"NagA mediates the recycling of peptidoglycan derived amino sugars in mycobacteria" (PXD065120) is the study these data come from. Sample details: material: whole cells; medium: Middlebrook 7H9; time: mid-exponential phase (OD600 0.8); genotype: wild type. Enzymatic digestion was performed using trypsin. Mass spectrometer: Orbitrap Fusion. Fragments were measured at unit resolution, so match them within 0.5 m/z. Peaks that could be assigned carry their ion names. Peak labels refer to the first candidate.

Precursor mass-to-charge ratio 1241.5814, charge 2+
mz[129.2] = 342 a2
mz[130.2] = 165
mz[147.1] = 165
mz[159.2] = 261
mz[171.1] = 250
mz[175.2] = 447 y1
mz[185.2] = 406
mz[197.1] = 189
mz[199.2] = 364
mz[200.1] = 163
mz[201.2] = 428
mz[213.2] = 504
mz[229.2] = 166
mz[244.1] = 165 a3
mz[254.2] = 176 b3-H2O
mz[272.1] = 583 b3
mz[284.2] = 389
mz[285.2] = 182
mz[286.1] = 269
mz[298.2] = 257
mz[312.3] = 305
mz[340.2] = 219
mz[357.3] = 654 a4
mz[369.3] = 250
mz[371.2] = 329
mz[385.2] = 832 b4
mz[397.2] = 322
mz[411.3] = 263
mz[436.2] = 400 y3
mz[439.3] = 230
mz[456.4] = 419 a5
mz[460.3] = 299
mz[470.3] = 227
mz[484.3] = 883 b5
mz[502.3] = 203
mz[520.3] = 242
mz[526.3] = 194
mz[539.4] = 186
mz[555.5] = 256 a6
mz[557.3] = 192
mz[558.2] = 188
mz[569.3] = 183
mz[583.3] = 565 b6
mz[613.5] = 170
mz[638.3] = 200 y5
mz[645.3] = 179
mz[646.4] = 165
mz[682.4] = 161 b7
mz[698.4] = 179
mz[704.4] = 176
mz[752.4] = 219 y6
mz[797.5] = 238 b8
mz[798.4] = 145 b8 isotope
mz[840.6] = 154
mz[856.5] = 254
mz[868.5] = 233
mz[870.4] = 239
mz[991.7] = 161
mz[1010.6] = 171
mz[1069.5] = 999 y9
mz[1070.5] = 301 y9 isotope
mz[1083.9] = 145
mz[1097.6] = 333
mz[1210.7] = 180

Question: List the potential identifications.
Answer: VGDIVVVDIGGPYEPGYNSDC[Carbamidomethyl]TR (very strong)

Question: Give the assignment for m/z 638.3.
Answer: Assignment for m/z 638.3: y5, i.e. the last 5 residues (SDCTR), charge 1+.

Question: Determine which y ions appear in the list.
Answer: y1, y3, y5, y6 and y9.